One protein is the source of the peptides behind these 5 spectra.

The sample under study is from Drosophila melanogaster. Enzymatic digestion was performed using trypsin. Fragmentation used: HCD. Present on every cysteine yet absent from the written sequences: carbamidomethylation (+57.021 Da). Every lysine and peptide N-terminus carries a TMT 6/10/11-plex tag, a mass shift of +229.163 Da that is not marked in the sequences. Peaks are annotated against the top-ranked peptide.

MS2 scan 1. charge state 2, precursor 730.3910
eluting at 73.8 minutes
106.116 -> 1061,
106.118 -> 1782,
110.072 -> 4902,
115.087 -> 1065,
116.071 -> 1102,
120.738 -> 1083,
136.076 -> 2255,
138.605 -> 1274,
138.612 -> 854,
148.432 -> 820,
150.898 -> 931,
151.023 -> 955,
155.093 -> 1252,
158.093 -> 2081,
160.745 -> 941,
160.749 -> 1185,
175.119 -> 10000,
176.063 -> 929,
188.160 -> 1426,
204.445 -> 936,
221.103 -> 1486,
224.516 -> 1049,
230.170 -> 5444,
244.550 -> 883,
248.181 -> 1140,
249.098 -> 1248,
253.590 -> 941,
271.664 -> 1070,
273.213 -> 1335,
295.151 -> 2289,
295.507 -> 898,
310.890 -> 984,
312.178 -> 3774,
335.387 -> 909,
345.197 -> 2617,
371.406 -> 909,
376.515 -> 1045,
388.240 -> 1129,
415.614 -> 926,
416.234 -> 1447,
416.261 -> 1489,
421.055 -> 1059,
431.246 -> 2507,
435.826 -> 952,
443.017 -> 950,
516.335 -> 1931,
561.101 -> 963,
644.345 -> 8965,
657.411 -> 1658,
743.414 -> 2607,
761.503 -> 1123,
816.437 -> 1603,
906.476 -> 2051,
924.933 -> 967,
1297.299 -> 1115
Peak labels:
ion	m/z
immonium H	110.072
immonium Y	136.076
y1-17	158.093
y1	175.119
whole tag	230.170
y2-17	295.151
y2	312.178
b1	345.197
a2	388.240
b2	416.234
b4	644.345
b5	743.414
y6	816.437
b6	906.476
First choice: DALDVYIEHR
Conf.: 99%

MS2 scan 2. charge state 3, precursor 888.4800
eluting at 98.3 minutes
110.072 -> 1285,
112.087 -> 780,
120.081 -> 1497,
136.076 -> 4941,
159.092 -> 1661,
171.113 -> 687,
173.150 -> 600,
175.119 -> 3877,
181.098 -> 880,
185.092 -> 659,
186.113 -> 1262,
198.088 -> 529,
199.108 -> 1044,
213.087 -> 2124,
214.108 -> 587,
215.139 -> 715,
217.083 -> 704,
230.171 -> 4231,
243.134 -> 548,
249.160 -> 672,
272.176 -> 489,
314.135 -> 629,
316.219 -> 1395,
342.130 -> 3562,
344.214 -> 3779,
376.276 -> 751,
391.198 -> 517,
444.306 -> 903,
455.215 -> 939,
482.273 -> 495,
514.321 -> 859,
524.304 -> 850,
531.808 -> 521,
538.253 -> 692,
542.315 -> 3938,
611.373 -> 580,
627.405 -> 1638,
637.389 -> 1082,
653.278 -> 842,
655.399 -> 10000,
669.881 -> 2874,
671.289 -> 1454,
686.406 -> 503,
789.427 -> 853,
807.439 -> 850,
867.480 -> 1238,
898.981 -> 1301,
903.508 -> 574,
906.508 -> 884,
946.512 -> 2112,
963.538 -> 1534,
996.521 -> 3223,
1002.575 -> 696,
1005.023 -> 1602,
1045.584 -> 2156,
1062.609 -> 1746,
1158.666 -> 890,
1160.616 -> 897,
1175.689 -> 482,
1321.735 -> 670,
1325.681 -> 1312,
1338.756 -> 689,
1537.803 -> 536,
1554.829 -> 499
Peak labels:
ion	m/z
immonium R-17	112.087
immonium Y	136.076
int. PT-28	171.113
y1	175.119
int. PT-18	181.098
int. PD-28	185.092
int. PT	199.108
int. PD	213.087
int. TI	215.139
int. TD	217.083
whole tag	230.171
int. EL	243.134
a1	316.219
int. PDE	342.130
b1	344.214
int. VGAY	391.198
y3	444.306
int. IPDE	455.215
y8^2	482.273
a3	514.321
b3-18	524.304
y9^2	531.808
b3	542.315
a4	627.405
b4-18	637.389
b4	655.399
y11^2	669.881
int. PDELTD	671.289
b6	867.480
y15^2	898.981
y8-17	946.512
y8	963.538
b7	996.521
y17^2	1005.023
y9-17	1045.584
y9	1062.609
y10-17	1158.666
y20^2	1160.616
y10	1175.689
y11-17	1321.735
b10	1325.681
y11	1338.756
y13-17	1537.803
y13	1554.829
First choice: NPTIPDELTDYIVGAYVELRR
Conf.: 99%

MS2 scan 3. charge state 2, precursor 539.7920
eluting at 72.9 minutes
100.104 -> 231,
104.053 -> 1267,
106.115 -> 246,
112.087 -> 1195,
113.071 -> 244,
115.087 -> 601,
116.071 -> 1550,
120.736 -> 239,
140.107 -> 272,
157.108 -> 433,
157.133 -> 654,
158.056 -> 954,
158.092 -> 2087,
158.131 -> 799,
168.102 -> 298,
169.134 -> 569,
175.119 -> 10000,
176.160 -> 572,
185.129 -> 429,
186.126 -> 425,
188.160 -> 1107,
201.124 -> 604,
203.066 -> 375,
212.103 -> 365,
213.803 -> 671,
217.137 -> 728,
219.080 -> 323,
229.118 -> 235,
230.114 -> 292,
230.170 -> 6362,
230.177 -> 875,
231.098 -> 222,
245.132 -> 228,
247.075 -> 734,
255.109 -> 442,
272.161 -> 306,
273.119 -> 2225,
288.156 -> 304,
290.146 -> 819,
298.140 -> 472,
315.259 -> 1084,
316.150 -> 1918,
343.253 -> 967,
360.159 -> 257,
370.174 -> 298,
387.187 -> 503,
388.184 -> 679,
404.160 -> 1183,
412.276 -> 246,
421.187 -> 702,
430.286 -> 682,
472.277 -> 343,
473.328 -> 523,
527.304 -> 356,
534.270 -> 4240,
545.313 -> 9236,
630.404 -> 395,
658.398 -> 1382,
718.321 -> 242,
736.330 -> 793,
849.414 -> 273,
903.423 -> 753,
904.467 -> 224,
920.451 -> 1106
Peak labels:
ion	m/z
immonium M	104.053
immonium R-17	112.087
y1-18	157.108
y1-17	158.092
y1	175.119
int. DI-28	201.124
int. SD	203.066
int. IM-28	217.137
int. MD-28	219.080
int. DI	229.118
whole tag	230.170
int. IM	245.132
int. MD	247.075
y2-17	273.119
y2	290.146
a1	315.259
y5-18^2	316.150
b1	343.253
y6-17^2	360.159
y3-17	404.160
b2-18	412.276
y3	421.187
b2	430.286
b3-18	527.304
y4	534.270
b3	545.313
a4	630.404
b4	658.398
y6-18	718.321
y6	736.330
b6	904.467
First choice: ISDIMDR
Conf.: 99%

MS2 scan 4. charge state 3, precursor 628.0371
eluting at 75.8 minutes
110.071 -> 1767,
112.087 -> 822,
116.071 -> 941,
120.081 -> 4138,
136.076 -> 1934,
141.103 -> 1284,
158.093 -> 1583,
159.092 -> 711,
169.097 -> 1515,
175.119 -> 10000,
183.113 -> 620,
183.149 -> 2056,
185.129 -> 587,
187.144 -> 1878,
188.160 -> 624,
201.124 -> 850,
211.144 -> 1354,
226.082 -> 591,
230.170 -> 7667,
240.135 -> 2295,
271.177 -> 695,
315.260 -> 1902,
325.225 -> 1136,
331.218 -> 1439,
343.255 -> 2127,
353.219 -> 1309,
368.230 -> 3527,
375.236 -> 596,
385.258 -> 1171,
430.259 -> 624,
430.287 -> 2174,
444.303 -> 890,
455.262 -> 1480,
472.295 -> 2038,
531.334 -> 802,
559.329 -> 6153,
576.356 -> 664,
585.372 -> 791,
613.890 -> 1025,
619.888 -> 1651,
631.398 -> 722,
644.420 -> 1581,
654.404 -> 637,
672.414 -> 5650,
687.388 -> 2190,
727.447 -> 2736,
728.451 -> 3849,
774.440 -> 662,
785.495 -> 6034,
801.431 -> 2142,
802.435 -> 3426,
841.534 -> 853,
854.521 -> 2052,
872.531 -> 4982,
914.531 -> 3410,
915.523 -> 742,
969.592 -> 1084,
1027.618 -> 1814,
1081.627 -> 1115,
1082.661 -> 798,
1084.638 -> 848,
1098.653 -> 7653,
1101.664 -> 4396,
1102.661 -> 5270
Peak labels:
ion	m/z
immonium R-17	112.087
y1-17	158.093
y1	175.119
whole tag	230.170
int. PAA	240.135
y5-18^2	271.177
b1	331.218
int. LPAA	353.219
y3	375.236
b2	430.287
a3	531.334
b3	559.329
b4	687.388
y7	727.447
b5	801.431
First choice: TVEQNIQLPAALLSR
Conf.: 99%

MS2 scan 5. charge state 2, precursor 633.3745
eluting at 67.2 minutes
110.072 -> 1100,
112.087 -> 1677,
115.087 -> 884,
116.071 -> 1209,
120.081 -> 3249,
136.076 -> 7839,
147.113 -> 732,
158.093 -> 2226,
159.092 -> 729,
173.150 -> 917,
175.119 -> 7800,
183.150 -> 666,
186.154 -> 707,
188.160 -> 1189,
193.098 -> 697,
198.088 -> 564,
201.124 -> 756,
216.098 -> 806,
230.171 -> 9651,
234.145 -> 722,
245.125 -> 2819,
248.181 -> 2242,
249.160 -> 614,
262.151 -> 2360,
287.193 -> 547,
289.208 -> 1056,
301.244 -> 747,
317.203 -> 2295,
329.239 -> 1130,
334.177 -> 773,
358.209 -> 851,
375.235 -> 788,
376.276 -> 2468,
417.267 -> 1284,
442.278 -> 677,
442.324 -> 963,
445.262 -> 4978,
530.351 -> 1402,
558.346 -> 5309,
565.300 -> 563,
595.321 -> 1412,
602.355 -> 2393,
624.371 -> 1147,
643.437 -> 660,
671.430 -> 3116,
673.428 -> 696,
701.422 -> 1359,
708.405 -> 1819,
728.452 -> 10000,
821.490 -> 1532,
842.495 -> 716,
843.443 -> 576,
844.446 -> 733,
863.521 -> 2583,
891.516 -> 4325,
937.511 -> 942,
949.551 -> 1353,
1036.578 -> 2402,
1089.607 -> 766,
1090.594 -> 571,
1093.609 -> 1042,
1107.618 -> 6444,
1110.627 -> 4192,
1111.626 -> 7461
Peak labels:
ion	m/z
immonium R-17	112.087
immonium Y	136.076
y1-17	158.093
y1	175.119
int. IS	201.124
whole tag	230.171
y2-17	245.125
y2	262.151
a1	289.208
b1	317.203
int. LGY	334.177
y3-17	358.209
y3	375.235
a2	417.267
b2	445.262
a3	530.351
b3	558.346
y5	595.321
prec-18^2	624.371
a4	643.437
b4	671.430
y6	708.405
b5	728.452
y7	821.490
a6	863.521
b6	891.516
y8	949.551
First choice: SQLLGYISR
Conf.: 99%

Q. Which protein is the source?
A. DNA replication licensing factor Mcm7 (Mcm7, Q9XYU0).

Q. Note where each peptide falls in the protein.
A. DALDVYIEHR (97-106), SQLLGYISR (388-396), TVEQNIQLPAALLSR (500-514), NPTIPDELTDYIVGAYVELRR (570-590), ISDIMDR (678-684).

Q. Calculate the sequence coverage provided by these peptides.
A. 62 of 720 amino acid residues (9%).